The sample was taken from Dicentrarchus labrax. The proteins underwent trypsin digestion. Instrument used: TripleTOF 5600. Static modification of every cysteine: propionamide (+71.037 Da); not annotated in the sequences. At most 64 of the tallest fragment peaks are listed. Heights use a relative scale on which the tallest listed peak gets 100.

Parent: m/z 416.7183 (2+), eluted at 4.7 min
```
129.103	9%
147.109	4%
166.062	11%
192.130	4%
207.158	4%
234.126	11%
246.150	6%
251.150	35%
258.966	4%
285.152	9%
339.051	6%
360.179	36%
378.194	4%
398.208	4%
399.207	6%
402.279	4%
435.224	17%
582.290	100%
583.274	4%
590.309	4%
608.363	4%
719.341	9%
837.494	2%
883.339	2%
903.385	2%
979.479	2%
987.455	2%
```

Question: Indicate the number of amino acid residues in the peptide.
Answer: 8 amino acid residues.

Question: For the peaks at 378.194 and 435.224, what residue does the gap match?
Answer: Taking the difference yields 57.030, in agreement with glycine (G), residue mass 57.021.

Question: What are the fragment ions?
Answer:
378.194: y(4)
435.224: y(5)
582.290: y(6)
719.341: y(7)
360.179: y(7) 2+
251.150: b(2)
129.103: y(1)-H2O

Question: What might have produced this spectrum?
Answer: IHFGSSGK [99%]

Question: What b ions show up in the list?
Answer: b2.

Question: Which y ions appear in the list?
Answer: y4, y5, y6 and y7.

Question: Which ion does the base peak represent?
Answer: Ion: y(6). m/z: 582.290. Corresponds to the last 6 residues (FGSSGK), charge 1+.